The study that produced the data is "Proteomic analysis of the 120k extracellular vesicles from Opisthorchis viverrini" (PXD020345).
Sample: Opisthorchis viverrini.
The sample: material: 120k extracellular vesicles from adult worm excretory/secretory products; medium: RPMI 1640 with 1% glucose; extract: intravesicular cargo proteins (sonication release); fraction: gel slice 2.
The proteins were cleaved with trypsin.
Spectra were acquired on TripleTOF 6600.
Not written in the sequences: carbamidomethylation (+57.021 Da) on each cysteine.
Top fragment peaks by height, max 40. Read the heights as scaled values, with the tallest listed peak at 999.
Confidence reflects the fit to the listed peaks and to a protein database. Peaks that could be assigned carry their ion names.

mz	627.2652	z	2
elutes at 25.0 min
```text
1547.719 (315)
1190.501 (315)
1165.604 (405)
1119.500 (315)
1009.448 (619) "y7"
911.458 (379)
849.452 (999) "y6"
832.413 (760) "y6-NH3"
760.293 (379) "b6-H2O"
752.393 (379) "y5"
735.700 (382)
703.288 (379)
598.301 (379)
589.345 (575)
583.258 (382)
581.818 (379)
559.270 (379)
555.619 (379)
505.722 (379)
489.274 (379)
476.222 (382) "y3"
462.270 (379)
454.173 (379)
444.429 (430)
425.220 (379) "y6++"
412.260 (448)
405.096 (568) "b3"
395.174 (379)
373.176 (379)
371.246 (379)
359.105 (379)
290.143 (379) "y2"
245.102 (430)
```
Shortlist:
1. EDCPYLWDR (confidence 99%)
Modifications: only the fixed ones
Formula: C55H76N14O18S
Error: -1.9 ppm
Explained intensity: 34%
Cleavages seen: 5 of 8
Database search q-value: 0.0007